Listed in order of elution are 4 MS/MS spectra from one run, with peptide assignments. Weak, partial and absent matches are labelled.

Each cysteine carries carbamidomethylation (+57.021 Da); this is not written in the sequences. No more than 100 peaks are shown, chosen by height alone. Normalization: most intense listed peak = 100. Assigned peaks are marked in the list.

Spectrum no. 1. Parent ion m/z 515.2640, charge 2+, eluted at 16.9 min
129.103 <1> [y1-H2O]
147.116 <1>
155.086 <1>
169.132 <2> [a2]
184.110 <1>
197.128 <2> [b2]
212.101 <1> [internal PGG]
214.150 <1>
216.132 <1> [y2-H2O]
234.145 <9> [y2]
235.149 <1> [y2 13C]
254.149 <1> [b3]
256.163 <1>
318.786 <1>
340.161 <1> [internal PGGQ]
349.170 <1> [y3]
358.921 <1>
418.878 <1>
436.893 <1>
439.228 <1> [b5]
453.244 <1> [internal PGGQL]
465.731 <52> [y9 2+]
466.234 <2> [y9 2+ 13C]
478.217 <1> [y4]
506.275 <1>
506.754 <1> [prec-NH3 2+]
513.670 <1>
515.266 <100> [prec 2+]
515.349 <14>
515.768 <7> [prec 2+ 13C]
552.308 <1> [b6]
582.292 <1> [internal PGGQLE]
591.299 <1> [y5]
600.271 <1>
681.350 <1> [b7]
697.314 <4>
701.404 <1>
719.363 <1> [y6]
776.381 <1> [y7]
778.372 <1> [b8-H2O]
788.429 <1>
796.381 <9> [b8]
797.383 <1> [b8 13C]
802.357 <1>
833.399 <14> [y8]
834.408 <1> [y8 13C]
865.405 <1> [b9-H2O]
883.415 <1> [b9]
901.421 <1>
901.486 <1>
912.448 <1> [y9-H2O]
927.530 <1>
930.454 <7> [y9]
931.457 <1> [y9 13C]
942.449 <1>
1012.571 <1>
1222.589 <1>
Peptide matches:
1. VPGGQLEDSK (99%)

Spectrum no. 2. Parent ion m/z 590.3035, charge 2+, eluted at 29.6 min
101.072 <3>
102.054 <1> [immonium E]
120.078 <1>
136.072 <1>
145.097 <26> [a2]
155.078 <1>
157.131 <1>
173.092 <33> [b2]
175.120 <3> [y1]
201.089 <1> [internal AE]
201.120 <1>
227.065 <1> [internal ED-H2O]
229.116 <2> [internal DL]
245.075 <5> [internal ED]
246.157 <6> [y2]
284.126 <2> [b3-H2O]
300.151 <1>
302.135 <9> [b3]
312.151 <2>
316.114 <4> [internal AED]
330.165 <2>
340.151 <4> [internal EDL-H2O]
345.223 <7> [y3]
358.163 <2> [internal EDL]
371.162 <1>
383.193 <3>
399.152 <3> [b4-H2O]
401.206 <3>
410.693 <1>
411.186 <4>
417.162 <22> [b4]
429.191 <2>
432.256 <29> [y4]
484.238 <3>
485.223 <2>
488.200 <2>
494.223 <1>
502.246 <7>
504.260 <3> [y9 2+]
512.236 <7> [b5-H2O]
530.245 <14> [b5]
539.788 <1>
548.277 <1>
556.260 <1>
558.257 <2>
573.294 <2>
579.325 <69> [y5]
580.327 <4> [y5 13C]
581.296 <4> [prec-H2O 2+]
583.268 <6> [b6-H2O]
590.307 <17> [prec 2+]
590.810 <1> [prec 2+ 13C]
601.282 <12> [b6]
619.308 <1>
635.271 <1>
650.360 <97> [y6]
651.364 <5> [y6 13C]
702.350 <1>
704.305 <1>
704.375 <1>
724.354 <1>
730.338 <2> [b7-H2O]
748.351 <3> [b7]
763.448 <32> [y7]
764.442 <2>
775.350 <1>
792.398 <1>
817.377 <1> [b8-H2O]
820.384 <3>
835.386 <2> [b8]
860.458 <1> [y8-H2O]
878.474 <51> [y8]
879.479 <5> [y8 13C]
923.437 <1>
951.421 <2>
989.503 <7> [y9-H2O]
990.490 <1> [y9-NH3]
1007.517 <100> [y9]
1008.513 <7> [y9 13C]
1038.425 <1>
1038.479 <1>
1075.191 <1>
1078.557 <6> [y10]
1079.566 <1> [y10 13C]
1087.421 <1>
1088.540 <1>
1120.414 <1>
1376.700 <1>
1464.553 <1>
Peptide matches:
1. TAEDLAFSVAR (99%)

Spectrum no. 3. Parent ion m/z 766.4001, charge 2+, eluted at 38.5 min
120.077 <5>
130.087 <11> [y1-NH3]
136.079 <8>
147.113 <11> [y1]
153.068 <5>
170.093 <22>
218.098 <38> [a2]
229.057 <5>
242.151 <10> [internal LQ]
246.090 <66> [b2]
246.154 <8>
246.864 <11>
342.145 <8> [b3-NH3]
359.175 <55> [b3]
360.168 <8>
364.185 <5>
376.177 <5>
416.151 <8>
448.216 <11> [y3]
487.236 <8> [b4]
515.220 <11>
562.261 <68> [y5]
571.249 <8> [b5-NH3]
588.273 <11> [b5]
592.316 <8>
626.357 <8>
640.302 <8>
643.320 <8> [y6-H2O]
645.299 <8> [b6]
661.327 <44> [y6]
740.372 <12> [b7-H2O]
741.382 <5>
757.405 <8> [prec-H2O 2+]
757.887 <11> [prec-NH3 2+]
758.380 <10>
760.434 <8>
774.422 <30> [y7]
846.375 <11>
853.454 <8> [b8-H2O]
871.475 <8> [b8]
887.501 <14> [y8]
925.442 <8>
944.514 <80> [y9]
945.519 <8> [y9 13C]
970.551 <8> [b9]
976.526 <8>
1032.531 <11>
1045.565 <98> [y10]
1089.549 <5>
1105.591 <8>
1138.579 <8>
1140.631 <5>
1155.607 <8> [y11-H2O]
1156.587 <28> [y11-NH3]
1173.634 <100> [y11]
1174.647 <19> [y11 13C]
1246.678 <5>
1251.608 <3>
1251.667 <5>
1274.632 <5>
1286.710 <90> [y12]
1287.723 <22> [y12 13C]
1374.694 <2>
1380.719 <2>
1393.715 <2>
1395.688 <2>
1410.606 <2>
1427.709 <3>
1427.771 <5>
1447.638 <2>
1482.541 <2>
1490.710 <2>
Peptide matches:
1. NMLQTGLIVGGWDK (99%)

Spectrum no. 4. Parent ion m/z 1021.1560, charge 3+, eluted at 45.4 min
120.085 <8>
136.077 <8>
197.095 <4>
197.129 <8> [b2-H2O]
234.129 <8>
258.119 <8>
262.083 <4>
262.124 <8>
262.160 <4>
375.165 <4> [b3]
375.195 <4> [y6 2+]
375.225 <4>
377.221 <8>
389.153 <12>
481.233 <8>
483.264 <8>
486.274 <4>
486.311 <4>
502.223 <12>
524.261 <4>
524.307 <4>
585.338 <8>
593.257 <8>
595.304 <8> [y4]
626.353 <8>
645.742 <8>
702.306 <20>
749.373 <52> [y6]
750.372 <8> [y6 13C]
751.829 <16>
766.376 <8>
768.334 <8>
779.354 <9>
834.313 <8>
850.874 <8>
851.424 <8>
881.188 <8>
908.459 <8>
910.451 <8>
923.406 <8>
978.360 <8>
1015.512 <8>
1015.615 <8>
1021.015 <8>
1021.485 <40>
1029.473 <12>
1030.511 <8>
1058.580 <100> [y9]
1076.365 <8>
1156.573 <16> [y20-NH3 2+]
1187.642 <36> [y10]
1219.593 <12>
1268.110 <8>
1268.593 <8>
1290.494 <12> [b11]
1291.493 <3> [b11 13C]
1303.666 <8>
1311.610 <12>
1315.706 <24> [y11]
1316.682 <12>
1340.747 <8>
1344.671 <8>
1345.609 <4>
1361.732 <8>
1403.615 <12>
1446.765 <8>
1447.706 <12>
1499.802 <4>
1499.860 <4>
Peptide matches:
1. TLCEDNDPMDVLVIMQEPVLPGCFLR (45%)
2. TLCEDNDPMDVLVLMQEPVLPGCFLR (45%)

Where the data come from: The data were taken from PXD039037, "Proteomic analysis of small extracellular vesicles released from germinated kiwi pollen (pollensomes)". The sample comes from Actinidia chinensis. Extracellular vesicles (pollensomes) were isolated from the medium of kiwi pollen germinated in vitro and profiled by proteomics. The aim was to characterise the vesicle proteome and its markers such as ALIX homolog. EVs pelleted by ultracentrifugation (100000 g) from germination medium, lysed in RIPA, S-trap trypsin digestion, RP-HPLC (C18 microflow) on TripleTOF 6600+, data-dependent acquisition (Top 30). Experimental condition: material: extracellular vesicles from pollen; treatment: germinated pollen; medium: germination medium (10% sucrose, boric acid, calcium nitrate). Digest: trypsin. Mass spectrometer used: TripleTOF 6600.